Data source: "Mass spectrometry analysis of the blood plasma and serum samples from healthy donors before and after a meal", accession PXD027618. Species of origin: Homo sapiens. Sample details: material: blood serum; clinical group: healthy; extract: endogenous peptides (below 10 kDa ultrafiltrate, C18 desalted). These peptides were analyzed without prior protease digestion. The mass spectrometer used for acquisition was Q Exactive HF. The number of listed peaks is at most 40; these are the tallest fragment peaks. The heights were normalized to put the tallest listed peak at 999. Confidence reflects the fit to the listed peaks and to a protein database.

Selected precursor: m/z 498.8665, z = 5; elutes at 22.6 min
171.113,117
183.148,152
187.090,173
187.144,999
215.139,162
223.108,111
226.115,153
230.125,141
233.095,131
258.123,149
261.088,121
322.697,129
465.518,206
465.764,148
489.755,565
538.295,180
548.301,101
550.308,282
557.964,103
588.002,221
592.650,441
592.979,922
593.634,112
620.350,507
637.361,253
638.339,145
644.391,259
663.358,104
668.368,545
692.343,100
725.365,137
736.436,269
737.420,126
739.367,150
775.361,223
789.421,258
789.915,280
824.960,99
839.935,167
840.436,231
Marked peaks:
y5+ 644.391
y5++ 322.697
y12++ 668.368
y15++ 824.960
y15+++ 550.308
y16+++ 588.002
y17+++ 620.350
b2+ 258.123
a2+ 230.125
Match: AWGESTPLANKPGKQSGHPKFPR, 90%
Modifications: none
Error: +1.3 ppm
Order not fixed by the main ion series: A1-W2, G3-T6, A9-K11, P12-H18, P19-R23